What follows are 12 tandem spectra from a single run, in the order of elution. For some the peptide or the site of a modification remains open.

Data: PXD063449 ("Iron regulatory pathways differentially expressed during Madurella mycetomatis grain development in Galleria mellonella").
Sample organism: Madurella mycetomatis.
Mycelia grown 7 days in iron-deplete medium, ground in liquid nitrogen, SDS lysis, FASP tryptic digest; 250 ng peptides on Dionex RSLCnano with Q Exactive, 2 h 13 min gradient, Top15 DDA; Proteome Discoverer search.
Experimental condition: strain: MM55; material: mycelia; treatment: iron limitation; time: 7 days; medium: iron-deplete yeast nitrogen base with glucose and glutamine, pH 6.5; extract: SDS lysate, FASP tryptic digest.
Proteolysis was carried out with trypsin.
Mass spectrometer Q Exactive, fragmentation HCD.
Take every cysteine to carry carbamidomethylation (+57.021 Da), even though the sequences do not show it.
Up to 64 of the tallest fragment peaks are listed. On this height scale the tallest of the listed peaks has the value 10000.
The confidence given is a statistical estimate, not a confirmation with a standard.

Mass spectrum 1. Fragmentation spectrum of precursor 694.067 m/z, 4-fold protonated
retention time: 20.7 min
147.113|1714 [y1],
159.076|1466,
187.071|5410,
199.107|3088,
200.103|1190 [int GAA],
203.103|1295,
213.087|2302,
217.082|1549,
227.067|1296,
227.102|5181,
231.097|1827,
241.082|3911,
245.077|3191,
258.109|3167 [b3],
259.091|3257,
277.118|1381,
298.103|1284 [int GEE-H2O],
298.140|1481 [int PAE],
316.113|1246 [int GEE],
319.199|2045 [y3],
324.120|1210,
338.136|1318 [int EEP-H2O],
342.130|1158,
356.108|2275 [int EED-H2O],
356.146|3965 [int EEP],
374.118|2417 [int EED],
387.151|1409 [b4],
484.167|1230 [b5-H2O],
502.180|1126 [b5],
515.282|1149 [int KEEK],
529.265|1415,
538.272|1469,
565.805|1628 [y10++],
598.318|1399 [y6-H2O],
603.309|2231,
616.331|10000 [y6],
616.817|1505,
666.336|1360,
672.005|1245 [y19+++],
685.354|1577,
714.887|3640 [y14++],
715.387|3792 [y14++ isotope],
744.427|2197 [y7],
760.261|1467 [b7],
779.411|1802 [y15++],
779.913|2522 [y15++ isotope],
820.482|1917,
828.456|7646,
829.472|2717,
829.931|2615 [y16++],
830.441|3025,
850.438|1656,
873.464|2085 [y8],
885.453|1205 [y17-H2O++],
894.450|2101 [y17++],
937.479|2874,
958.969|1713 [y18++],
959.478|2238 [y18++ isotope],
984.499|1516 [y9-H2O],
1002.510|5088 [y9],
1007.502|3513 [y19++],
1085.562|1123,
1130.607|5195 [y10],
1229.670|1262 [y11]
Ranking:
* AGEEDEEPEETEGAAVKEEKPAETAK: almost certain, 99%
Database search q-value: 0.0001; Stretches of unproven order: A1-E3, G13-A15, P21-E23, T24-A25

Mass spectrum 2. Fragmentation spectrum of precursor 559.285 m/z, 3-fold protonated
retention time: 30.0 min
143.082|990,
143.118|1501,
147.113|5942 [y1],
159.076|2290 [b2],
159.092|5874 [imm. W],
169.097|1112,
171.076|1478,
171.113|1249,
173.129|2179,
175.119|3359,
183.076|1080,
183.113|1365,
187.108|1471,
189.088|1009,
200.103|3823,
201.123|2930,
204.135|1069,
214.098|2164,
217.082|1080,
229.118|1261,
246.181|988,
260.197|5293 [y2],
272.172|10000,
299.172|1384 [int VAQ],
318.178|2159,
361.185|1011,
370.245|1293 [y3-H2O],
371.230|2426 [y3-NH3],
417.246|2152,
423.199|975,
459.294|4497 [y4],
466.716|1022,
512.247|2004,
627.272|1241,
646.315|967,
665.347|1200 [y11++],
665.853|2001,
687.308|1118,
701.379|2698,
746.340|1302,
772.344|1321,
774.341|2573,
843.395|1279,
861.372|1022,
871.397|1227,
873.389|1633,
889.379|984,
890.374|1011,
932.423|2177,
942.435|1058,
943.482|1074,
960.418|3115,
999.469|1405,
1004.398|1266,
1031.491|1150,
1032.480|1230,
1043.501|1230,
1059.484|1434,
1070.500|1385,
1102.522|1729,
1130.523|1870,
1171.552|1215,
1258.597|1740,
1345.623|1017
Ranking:
* ASSTAERDNWVAQLK: highly likely, 90%
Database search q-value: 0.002; Stretches of unproven order: A1-S2, S3-T4, A5-V11, A12-Q13

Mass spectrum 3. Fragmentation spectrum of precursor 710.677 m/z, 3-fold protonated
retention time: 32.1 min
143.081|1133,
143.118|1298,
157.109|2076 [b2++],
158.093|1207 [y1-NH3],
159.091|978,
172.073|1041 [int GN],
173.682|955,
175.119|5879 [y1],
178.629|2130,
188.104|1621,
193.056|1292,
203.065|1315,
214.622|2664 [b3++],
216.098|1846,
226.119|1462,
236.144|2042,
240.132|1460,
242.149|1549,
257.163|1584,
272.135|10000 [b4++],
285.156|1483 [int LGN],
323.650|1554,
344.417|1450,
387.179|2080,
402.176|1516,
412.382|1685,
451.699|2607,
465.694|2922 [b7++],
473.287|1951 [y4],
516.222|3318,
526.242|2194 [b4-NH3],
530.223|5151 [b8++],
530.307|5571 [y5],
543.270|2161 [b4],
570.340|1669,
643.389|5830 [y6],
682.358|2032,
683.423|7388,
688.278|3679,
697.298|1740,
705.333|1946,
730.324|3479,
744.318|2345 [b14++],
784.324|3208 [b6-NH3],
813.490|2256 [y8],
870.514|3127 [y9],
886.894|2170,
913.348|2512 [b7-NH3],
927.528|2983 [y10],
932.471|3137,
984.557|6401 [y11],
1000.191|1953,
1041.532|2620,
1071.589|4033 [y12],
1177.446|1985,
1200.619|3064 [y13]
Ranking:
* RRDDEEEESGGGGLLGNLAR: almost certain, 99%
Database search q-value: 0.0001; Stretches of unproven order: G13-L14, N17-A19

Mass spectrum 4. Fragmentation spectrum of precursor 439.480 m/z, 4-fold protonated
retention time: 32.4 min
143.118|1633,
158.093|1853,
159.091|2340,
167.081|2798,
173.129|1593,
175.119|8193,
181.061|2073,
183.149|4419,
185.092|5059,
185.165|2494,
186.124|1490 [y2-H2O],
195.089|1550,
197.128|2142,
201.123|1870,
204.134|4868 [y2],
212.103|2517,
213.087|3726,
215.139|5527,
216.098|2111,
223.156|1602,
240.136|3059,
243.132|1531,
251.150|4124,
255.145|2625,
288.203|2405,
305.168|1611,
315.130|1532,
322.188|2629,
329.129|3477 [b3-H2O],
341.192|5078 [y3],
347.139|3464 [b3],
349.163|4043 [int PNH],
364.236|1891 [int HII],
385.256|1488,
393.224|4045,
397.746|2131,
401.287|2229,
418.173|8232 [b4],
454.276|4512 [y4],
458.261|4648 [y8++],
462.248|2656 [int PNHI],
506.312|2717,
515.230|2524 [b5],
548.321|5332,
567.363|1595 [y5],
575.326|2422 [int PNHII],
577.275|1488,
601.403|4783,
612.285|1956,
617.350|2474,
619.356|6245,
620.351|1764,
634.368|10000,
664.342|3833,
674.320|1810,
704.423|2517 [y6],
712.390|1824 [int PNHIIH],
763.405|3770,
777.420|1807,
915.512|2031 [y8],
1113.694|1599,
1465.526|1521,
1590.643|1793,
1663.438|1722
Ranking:
* MSQAPLPDPNHIIHGK: almost certain, 99%
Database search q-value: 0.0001; Stretches of unproven order: M1-Q3, L6-D8, P9-N10, G15-K16

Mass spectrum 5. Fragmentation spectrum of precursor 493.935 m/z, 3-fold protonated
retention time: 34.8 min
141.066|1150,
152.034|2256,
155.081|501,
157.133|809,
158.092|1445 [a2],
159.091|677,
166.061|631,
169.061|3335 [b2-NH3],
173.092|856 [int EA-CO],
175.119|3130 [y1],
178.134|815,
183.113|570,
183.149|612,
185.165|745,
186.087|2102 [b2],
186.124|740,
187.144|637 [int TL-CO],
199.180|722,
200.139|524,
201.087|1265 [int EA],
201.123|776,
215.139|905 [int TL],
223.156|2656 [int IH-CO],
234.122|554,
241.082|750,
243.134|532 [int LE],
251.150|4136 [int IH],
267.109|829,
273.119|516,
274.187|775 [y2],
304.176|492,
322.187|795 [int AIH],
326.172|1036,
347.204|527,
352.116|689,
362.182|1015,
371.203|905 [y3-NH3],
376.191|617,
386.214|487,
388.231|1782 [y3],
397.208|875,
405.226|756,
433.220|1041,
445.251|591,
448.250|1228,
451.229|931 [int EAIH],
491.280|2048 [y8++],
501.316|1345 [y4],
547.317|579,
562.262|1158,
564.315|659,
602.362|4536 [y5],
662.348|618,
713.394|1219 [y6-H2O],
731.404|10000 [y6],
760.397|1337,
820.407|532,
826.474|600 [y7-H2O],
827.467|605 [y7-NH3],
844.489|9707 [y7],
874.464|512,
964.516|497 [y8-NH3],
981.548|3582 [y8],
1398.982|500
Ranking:
* GQEAIHLETLNVR: almost certain, 99%
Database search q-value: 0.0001; Stretches of unproven order: G1-Q2, E3-I5

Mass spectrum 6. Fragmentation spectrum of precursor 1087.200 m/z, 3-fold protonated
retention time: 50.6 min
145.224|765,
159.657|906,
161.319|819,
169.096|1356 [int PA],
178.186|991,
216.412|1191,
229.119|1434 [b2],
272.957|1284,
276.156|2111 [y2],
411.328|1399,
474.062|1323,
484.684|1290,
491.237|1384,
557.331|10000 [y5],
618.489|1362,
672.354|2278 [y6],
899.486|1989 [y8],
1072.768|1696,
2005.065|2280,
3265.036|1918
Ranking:
* LDTSVTKPSSAAGTSNSELNDDGINLDPAIEK: about even, 60%

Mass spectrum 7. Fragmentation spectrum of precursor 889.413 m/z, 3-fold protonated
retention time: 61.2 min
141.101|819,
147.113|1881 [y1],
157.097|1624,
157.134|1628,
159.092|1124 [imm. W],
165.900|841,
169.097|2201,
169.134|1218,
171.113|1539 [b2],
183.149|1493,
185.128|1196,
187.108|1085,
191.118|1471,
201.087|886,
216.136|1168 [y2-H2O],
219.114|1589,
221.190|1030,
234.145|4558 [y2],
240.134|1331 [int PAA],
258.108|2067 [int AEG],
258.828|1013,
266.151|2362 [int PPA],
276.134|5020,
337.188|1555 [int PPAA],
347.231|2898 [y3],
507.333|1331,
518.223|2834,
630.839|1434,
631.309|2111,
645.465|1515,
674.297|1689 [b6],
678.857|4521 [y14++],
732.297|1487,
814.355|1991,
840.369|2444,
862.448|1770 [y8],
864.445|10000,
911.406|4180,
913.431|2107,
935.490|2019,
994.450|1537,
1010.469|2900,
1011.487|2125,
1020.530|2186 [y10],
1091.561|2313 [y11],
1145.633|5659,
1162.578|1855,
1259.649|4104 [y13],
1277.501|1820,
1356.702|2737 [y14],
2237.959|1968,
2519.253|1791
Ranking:
* VAEGMWDESAAYPPAAGTSEEAVLSK: highly likely, 90%
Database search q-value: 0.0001; Stretches of unproven order: V1-A2, E3-W6, D7-Y12, P14-A15, G17-T18, S19-V23

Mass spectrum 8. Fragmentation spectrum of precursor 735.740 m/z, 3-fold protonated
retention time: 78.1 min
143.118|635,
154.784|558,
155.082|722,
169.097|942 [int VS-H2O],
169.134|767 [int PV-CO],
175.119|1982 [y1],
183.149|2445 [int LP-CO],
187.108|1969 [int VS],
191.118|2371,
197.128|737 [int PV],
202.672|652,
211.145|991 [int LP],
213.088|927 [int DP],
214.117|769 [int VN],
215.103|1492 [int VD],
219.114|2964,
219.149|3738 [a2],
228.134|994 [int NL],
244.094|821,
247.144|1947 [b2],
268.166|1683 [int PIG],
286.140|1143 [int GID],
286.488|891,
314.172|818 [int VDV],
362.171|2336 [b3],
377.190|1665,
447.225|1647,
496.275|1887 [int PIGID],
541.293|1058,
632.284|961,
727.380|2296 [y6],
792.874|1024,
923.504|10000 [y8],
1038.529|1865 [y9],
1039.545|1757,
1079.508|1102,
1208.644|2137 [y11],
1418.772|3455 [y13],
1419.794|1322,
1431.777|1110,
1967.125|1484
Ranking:
* FVDVVNLPIGIDPVSLSQHR: highly likely, 90%
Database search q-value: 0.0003; Stretches of unproven order: F1-V2, V4-L7, P8-I9, G10-I11, P13-V14, S15-H19

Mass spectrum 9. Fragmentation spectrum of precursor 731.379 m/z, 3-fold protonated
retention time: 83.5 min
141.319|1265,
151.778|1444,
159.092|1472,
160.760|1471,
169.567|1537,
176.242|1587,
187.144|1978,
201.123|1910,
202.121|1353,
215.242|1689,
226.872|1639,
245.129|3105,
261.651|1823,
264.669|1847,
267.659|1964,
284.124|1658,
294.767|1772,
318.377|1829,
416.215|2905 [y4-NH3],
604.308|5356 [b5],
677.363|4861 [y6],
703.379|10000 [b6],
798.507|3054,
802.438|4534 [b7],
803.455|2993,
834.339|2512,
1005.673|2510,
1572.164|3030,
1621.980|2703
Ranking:
* [Gln->pyro-Glu]-QLLHEVVIQEDLDPFQASK: about even, 60%

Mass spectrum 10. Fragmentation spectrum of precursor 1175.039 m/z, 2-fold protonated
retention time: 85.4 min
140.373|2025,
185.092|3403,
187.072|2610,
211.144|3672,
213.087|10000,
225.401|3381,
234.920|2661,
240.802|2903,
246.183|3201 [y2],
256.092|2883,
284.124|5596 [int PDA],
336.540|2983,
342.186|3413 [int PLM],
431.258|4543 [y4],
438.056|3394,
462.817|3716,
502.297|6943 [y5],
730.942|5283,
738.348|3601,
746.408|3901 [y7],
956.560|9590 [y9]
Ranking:
* GFDPDAEDDSGWTPLMIAANVK: about even, 60%

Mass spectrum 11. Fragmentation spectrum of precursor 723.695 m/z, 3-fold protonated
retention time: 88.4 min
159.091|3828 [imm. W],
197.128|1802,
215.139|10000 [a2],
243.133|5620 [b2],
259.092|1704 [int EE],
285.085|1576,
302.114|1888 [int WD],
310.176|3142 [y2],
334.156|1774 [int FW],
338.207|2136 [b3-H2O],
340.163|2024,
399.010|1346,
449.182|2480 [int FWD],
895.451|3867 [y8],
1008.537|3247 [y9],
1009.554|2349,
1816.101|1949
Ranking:
* EIIEEFWDVIGDGKLDYK: about even, 60%

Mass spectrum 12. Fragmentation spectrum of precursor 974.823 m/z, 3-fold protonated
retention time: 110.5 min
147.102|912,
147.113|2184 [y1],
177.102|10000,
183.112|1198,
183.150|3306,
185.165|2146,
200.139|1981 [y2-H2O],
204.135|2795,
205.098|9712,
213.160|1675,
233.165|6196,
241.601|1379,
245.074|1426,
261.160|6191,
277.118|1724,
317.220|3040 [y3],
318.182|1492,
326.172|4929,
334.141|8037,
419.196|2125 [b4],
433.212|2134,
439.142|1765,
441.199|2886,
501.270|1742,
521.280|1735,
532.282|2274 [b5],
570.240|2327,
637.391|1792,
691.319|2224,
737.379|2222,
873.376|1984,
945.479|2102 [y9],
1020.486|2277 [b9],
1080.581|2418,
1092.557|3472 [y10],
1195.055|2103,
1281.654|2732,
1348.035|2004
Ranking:
* ITGM[Oxidation]LLEMDNQELVNLFEDEAALVAK: highly likely, 90%
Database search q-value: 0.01; Stretches of unproven order: I1-M4, L6-D9, N10-L16, E18-L23, V24-A25